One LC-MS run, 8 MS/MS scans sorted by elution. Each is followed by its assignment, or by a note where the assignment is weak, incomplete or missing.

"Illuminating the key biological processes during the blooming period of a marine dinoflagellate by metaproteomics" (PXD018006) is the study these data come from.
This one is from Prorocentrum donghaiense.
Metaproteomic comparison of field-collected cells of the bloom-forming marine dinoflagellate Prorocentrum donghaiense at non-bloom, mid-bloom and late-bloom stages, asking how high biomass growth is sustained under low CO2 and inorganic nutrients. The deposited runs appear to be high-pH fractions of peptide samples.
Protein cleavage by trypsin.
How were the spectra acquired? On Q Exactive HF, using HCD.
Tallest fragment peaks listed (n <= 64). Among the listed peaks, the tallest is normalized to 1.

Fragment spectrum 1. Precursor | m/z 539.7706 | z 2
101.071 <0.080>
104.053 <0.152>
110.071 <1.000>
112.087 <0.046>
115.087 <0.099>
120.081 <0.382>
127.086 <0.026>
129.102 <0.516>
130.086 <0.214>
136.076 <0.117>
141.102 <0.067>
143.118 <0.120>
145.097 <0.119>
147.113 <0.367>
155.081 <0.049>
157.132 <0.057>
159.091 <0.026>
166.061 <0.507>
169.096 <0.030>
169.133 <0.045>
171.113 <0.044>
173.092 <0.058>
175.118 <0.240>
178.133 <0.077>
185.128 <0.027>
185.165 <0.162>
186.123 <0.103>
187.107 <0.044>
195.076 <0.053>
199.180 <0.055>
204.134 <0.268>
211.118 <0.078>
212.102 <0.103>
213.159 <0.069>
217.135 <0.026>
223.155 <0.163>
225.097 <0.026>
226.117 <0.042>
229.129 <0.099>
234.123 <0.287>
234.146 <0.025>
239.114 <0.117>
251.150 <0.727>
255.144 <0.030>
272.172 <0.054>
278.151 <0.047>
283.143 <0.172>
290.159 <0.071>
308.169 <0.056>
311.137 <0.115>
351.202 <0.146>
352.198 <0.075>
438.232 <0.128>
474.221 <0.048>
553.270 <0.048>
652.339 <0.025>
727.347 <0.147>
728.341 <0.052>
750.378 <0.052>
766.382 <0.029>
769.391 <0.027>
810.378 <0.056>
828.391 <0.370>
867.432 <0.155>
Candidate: IHTGTMSFGK (0.99)
Bond coverage: 6 of 9 | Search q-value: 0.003 | Precursor neutral mass: 1077.527 Da
Matched peaks: 147.113 = y1, 204.134 = y2, 351.202 = y3, 438.232 = y4, 727.347 = y7, 828.391 = y8, 251.150 = b2, 352.198 = b3, 728.341 = b7, 129.102 = y1-18, 130.086 = y1-17, 186.123 = y2-18, 187.107 = y2-17, 810.378 = y8-18, 474.221 = y9-18^2, 223.155 = a2, 211.118 = HT-28 internal, 239.114 = HT internal, 104.053 = immonium M, 110.071 = immonium H, 120.081 = immonium F

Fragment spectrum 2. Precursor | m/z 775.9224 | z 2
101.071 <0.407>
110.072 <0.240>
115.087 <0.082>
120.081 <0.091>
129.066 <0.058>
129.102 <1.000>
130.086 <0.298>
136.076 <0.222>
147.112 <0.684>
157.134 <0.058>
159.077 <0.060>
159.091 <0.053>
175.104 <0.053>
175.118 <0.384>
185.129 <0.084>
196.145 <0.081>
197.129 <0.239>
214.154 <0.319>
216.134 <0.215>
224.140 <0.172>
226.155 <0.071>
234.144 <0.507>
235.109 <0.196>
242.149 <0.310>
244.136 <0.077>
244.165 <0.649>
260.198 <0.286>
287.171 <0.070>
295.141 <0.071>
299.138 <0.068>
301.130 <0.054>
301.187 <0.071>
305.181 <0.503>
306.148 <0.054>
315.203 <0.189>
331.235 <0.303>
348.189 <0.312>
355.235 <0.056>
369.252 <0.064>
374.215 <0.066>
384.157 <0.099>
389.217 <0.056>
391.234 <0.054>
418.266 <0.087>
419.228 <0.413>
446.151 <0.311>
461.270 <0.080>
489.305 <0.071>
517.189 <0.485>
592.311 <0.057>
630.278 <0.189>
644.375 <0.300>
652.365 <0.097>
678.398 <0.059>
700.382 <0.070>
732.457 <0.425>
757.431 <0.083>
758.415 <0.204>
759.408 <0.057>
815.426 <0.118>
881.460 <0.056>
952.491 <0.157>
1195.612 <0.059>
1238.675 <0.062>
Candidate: QLIDKHYYAIASK via the M+1 peak (0.99)
Bond coverage: 10 of 12 | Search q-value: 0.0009 | Precursor neutral mass: 1549.830 Da (M+1 peak)
Matched peaks: 147.112 = y1, 234.144 = y2, 305.181 = y3, 418.266 = y4, 489.305 = y5, 652.365 = y6, 815.426 = y7, 952.491 = y8, 1195.612 = y10, 242.149 = b2, 355.235 = b3, 129.102 = y1-18, 130.086 = y1-17, 216.134 = y2-18, 287.171 = y3-18, 224.140 = b2-18, 881.460 = b7-17, 101.071 = a1, 214.154 = a2, 348.189 = YAI internal, 419.228 = YAIA internal, 110.072 = immonium H, 136.076 = immonium Y

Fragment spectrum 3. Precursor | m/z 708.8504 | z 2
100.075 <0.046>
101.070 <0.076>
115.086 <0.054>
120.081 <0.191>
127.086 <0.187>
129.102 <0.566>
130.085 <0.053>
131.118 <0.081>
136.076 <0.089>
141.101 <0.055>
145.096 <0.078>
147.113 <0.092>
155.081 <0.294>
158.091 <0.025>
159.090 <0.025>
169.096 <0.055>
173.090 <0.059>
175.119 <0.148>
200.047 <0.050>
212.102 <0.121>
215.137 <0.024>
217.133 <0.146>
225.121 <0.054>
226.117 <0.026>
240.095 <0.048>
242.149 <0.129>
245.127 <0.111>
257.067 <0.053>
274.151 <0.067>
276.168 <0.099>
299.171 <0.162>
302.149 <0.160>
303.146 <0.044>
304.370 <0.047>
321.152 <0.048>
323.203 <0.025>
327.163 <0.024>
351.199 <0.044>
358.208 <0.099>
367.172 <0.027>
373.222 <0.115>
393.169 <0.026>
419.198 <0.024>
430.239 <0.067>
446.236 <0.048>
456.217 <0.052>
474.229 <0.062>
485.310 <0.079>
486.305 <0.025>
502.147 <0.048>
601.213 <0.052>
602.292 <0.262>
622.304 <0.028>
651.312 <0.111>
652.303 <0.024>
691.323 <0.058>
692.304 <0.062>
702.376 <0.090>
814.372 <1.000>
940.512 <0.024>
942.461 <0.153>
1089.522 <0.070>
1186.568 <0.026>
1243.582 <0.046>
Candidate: ATGPFKPDTYRY via the M+1 peak (0.99)
Bond coverage: 6 of 11 | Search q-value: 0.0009 | Precursor neutral mass: 1415.686 Da (M+1 peak)
Matched peaks: 602.292 = y4, 814.372 = y6, 942.461 = y7, 1089.522 = y8, 1186.568 = y9, 1243.582 = y10, 622.304 = y10^2, 173.090 = b2, 327.163 = b4, 474.229 = b5, 321.152 = y2-17, 155.081 = b2-18, 212.102 = b3-18, 456.217 = b5-18, 145.096 = a2, 446.236 = a5, 217.133 = PF-28 internal, 245.127 = PF internal, 276.168 = FK internal, 302.149 = GPF internal, 373.222 = PFK internal, 430.239 = GPFK internal, 120.081 = immonium F, 136.076 = immonium Y

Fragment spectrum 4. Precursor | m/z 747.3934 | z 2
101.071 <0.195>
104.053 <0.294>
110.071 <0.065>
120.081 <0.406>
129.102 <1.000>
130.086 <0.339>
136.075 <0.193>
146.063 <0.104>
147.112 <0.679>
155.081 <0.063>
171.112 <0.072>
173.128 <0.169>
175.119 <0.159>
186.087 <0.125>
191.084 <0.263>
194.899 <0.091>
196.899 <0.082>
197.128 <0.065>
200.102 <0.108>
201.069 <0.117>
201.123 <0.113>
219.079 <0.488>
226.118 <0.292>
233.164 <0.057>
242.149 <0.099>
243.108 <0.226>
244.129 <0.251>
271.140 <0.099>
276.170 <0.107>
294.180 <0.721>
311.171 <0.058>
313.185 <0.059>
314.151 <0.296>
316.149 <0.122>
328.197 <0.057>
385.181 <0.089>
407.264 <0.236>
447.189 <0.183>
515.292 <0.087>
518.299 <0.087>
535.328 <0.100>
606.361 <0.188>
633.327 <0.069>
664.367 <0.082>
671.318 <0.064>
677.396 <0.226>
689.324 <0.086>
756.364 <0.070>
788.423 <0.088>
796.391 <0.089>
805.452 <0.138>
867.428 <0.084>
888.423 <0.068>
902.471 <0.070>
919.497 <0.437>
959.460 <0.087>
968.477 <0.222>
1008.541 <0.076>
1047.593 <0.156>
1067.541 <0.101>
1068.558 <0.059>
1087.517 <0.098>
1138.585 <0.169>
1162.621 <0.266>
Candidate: MSIDKNQAAQLFK (0.99)
Bond coverage: 11 of 12 | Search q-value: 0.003 | Source protein: 60S ribosomal protein L7a (PCOR1329_LOCUS25214, A0ABN9S0C0) | Precursor neutral mass: 1492.772 Da
Matched peaks: 147.112 = y1, 294.180 = y2, 407.264 = y3, 535.328 = y4, 606.361 = y5, 677.396 = y6, 805.452 = y7, 919.497 = y8, 1047.593 = y9, 1162.621 = y10, 219.079 = b2, 447.189 = b4, 689.324 = b6, 888.423 = b8, 959.460 = b9, 1087.517 = b10, 129.102 = y1-18, 130.086 = y1-17, 276.170 = y2-18, 518.299 = y4-17, 788.423 = y7-17, 902.471 = y8-17, 201.069 = b2-18, 314.151 = b3-18, 671.318 = b6-18, 191.084 = a2, 173.128 = SI-28 internal, 200.102 = QA internal, 201.123 = SI internal, 242.149 = QL internal, 243.108 = NQ internal, 244.129 = DK internal, 271.140 = QAA internal, 313.185 = AQL internal, 316.149 = SID internal, 385.181 = NQAA internal, 101.071 = immonium Q, 104.053 = immonium M, 120.081 = immonium F

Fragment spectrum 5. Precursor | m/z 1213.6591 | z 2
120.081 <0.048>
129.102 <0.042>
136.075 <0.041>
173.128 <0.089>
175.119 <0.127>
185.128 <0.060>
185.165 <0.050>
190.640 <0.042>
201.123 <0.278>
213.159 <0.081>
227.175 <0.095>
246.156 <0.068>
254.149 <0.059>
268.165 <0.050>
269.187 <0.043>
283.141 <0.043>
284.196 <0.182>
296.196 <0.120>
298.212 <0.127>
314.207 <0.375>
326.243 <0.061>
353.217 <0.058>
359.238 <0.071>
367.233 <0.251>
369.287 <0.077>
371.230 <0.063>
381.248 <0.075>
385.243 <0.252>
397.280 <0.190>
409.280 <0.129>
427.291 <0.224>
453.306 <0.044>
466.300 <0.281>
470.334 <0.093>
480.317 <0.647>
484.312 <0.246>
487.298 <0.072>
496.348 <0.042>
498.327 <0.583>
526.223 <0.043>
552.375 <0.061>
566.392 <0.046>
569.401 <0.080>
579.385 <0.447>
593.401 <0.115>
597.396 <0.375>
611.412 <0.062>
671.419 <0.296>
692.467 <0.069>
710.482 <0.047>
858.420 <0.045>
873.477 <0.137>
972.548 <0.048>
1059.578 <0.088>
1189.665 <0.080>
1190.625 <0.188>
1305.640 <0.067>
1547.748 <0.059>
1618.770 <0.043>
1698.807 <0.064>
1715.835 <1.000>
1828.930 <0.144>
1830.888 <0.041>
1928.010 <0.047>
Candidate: TVILAVLPANQDMSVSDALQLAR via the M+1 peak (0.99)
Bond coverage: 18 of 22 | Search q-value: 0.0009 | Source protein: Dynamin-type G domain-containing protein (PCOR1329_LOCUS18076, A0ABN9R958) | Precursor neutral mass: 2425.304 Da (M+1 peak)
Matched peaks: 175.119 = y1, 246.156 = y2, 359.238 = y3, 487.298 = y4, 671.419 = y6, 873.477 = y8, 972.548 = y9, 1059.578 = y10, 1190.625 = y11, 1305.640 = y12, 1547.748 = y14, 1618.770 = y15, 1715.835 = y16, 858.420 = y16^2, 1828.930 = y17, 201.123 = b2, 314.207 = b3, 427.291 = b4, 498.327 = b5, 597.396 = b6, 710.482 = b7, 1698.807 = y16-17, 296.196 = b3-18, 409.280 = b4-18, 480.317 = b5-18, 579.385 = b6-18, 692.467 = b7-18, 173.128 = a2, 470.334 = a5, 569.401 = a6, 185.128 = LA internal, 185.165 = VI-28 internal, 213.159 = VI internal, 227.175 = IL internal, 283.141 = PAN internal, 284.196 = LAV internal, 298.212 = ILA internal, 326.243 = VIL internal, 381.248 = AVLP internal, 397.280 = VILA internal, 526.223 = PANQD internal

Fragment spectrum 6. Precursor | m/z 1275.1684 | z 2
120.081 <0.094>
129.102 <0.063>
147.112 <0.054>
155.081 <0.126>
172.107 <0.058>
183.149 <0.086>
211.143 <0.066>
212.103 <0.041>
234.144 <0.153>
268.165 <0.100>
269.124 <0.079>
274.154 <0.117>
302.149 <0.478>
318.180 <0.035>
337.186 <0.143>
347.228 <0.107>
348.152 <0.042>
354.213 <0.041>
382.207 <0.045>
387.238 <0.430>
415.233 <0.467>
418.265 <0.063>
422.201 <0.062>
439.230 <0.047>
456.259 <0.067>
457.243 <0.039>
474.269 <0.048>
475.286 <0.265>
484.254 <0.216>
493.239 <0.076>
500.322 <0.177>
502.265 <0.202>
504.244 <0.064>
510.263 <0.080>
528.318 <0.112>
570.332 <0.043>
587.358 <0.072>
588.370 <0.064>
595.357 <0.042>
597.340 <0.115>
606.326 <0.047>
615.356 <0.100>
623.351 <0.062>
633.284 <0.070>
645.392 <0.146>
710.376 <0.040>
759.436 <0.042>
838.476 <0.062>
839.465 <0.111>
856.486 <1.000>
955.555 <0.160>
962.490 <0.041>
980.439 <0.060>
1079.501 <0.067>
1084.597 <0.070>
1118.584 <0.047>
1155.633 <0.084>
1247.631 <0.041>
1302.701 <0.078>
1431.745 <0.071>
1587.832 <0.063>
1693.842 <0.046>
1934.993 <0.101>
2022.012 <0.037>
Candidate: no confident match
Precursor neutral mass: 2548.322 Da

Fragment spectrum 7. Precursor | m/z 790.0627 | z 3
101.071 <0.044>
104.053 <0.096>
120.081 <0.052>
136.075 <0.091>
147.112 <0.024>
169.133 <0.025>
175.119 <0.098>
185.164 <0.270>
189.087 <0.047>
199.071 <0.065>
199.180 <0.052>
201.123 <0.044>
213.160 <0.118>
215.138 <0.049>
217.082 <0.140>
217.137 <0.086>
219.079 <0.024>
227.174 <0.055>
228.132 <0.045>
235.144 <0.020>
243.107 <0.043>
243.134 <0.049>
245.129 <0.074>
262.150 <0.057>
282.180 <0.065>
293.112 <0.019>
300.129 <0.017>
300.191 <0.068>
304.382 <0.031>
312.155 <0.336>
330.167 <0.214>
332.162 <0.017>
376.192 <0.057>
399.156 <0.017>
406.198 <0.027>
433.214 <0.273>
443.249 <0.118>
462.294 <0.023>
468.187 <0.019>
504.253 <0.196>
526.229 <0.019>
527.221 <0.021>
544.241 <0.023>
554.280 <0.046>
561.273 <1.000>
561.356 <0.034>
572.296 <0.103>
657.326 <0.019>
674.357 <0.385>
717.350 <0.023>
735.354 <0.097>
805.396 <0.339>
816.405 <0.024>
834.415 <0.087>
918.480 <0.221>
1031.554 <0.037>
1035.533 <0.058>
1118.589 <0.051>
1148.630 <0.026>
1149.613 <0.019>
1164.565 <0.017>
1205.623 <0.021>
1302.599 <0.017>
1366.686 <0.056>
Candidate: DTLLEYVQP(ox)SSSILMLGAGNSR via the M+1 peak (0.99)
Bond coverage: 18 of 21 | Source protein: Methyltransferase type 11 domain-containing protein (PCOR1329_LOCUS35508, A0ABN9T4M2) | Precursor neutral mass: 2367.166 Da (M+1 peak)
Matched peaks: 175.119 = y1, 262.150 = y2, 376.192 = y3, 433.214 = y4, 504.253 = y5, 561.273 = y6, 674.357 = y7, 805.396 = y8, 918.480 = y9, 1031.554 = y10, 1118.589 = y11, 1205.623 = y12, 217.082 = b2, 330.167 = b3, 443.249 = b4, 572.296 = b5, 735.354 = b6, 834.415 = b7, 544.241 = y6-17, 657.326 = y7-17, 199.071 = b2-18, 312.155 = b3-18, 554.280 = b5-18, 717.350 = b6-18, 816.405 = b7-18, 189.087 = a2, 199.180 = LL-28 internal, 201.123 = SI internal, 215.138 = TL internal, 217.137 = LM-28 internal, 227.174 = LL internal, 228.132 = VQ internal, 243.107 = AGN internal, 243.134 = LE internal, 245.129 = LM internal, 293.112 = EY internal, 300.129 = GAGN internal, 406.198 = LEY internal, 101.071 = immonium Q, 104.053 = immonium M, 136.075 = immonium Y

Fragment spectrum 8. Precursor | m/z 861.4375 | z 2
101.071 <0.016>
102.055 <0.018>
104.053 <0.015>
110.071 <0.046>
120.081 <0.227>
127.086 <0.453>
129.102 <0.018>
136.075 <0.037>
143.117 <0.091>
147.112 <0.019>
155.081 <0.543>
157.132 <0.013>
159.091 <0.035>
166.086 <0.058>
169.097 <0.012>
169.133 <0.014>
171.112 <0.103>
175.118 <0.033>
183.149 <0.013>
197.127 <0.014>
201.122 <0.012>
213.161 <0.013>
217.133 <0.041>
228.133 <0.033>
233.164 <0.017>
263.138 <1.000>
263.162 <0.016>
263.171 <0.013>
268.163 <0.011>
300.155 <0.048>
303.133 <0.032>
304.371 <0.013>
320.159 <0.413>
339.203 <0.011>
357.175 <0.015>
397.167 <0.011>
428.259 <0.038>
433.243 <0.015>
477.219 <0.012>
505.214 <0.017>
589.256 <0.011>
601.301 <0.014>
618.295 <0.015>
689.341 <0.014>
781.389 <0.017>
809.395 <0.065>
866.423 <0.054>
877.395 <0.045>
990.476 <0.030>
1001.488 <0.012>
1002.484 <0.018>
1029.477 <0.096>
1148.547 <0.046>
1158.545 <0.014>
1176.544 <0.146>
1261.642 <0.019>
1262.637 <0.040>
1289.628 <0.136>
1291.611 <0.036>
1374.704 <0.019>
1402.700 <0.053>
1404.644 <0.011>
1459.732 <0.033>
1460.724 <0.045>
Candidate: GLEIGMAHGYFIIGPF (0.99)
Bond coverage: 11 of 15 | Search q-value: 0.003 | Precursor neutral mass: 1720.860 Da
Matched peaks: 166.086 = y1, 263.138 = y2, 320.159 = y3, 433.243 = y4, 171.112 = b2, 300.155 = b3, 601.301 = b6, 809.395 = b8, 866.423 = b9, 1029.477 = b10, 1176.544 = b11, 1289.628 = b12, 1402.700 = b13, 1459.732 = b14, 1158.545 = b11-18, 143.117 = a2, 1001.488 = a10, 1148.547 = a11, 1261.642 = a12, 127.086 = GP-28 internal, 155.081 = GP internal, 268.163 = IGP internal, 397.167 = GMAH internal, 505.214 = HGYF internal, 102.055 = immonium E, 104.053 = immonium M, 110.071 = immonium H, 120.081 = immonium F, 136.075 = immonium Y, 1460.724 = b14 iso1